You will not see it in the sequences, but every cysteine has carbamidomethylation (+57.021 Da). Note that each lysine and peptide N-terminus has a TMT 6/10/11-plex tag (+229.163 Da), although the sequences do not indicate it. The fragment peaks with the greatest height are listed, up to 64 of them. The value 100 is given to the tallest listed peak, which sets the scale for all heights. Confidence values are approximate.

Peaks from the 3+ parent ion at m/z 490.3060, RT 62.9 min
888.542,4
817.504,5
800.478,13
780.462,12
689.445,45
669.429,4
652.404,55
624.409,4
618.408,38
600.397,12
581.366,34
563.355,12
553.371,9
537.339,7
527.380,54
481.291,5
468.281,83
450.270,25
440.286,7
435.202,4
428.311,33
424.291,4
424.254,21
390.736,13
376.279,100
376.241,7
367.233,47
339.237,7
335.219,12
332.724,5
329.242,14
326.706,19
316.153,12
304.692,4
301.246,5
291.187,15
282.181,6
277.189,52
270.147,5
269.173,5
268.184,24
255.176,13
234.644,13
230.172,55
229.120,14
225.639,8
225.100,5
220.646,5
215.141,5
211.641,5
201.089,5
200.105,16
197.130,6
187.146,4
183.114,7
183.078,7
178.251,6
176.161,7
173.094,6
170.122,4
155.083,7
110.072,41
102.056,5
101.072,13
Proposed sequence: HTIAQAELK (99%)
Modified residues: only the fixed ones
Theoretical neutral mass: 1467.8815 Da
Precursor error: +10.0 ppm
Intensity explained: 68%
Cleavages seen: 7 of 8
Source protein: FMN-binding domain protein (Dhaf_0738, B8FW16)
Residues: 154-162
Neutral mass: 1467.896 Da
Residues whose order the peaks leave open: E7-L8
Peaks accounted for: 101.072: Imm-Q, 102.056: Imm-E, 110.072: Imm-H, 173.094: int(AE-28), 183.078: int(AE-18), 187.146: int(TI-28), 197.130: int(TI-18), 200.105: int(AQ), 201.089: int(AE), 215.141: int(TI), 225.639: b2-18^2, 230.172: cleaved tag, 234.644: b2^2, 282.181: b3-18^2, 291.187: b3^2, 326.706: b4^2, 339.237: a1, 367.233: b1, 376.279: y1, 390.736: b5^2, 440.286: a2, 450.270: b2-18, 468.281: b2, 553.371: a3, 563.355: b3-18, 581.366: b3, 600.397: y3-18, 618.408: y3, 624.409: a4, 652.404: b4, 689.445: y4, 780.462: b5, 800.478: y5-17, 817.504: y5, 888.542: y6

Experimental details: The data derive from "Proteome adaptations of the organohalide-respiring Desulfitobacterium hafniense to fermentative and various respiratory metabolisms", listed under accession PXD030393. This one is from Desulfitobacterium hafniense DCB-2. Sample conditions: strain: DCB-2; material: cells; extract: OFF-Gel peptide fraction; fraction: 09. Digest: trypsin. These are HCD spectra acquired on Orbitrap Fusion Lumos.